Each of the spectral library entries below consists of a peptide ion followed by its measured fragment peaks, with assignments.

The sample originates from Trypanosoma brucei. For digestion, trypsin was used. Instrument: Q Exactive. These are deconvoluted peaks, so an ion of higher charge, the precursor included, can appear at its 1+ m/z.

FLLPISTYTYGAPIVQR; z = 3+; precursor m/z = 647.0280
1. 101.072 -> I=0.04 [imm Q]
2. 102.056 -> I=0.04
3. 120.081 -> I=0.33 [imm F]
4. 129.102 -> I=0.07
5. 136.076 -> I=0.58 [imm Y]
6. 171.113 -> I=0.04
7. 175.120 -> I=0.21 [y1]
8. 183.150 -> I=0.22 [int LP-CO]
9. 185.166 -> I=0.03
10. 186.088 -> I=0.04
11. 211.145 -> I=0.16 [int LP]
12. 221.092 -> I=0.03 [int YG]
13. 233.165 -> I=0.27 [a2]
14. 237.125 -> I=0.04
15. 261.160 -> I=0.41 [b2]
16. 271.178 -> I=0.04
17. 282.182 -> I=0.03 [int API]
18. 298.177 -> I=0.04 [int PIS]
19. 359.244 -> I=0.03
20. 363.203 -> I=0.03
21. 402.246 -> I=0.15 [y3]
22. 495.734 -> I=0.03
23. 513.351 -> I=0.10
24. 515.330 -> I=0.08 [y4]
25. 541.241 -> I=0.03
26. 612.384 -> I=1.00 [y5]
27. 683.419 -> I=0.07 [y6]
28. 704.378 -> I=0.04
29. 740.441 -> I=0.55 [y7]
30. 750.401 -> I=0.03
31. 775.416 -> I=0.04
32. 842.371 -> I=0.03
33. 846.452 -> I=0.07
34. 847.436 -> I=0.03
35. 903.505 -> I=0.17 [y8]
36. 948.438 -> I=0.18
37. 993.518 -> I=0.13
38. 1004.555 -> I=0.09 [y9]
39. 1261.739 -> I=0.56
40. 1321.600 -> I=0.05
ID confidence: high

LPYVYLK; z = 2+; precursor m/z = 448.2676
1. 120.081 -> I=0.10
2. 129.102 -> I=0.17 [y1-H2O]
3. 130.086 -> I=0.12 [y1-NH3]
4. 136.076 -> I=1.00 [imm Y]
5. 147.113 -> I=0.25 [y1]
6. 149.023 -> I=0.15
7. 159.092 -> I=0.17
8. 167.056 -> I=0.11
9. 175.119 -> I=0.06
10. 183.149 -> I=0.06 [a2]
11. 185.165 -> I=0.07
12. 207.113 -> I=0.38
13. 229.936 -> I=0.08
14. 233.128 -> I=0.13
15. 235.108 -> I=0.07
16. 258.124 -> I=0.09
17. 258.161 -> I=0.09
18. 260.197 -> I=0.13 [y2]
19. 261.123 -> I=0.14
20. 262.139 -> I=0.27
21. 271.949 -> I=0.06
22. 286.155 -> I=0.10
23. 305.935 -> I=0.30
24. 359.029 -> I=0.09
25. 360.029 -> I=0.12
26. 360.192 -> I=0.18 [int PYV]
27. 361.025 -> I=0.73
28. 375.224 -> I=0.28
29. 394.928 -> I=0.05
30. 423.260 -> I=0.16 [y3]
31. 426.204 -> I=0.08 [int YVY]
32. 474.293 -> I=0.13
33. 522.329 -> I=0.17 [y4]
34. 523.256 -> I=0.10 [int PYVY]
35. 643.352 -> I=0.05
36. 660.372 -> I=0.23
37. 685.391 -> I=0.33 [y5]
38. 731.411 -> I=0.15 [b6-H2O]
39. 780.415 -> I=0.07
40. 782.444 -> I=0.73 [y6]
ID confidence: high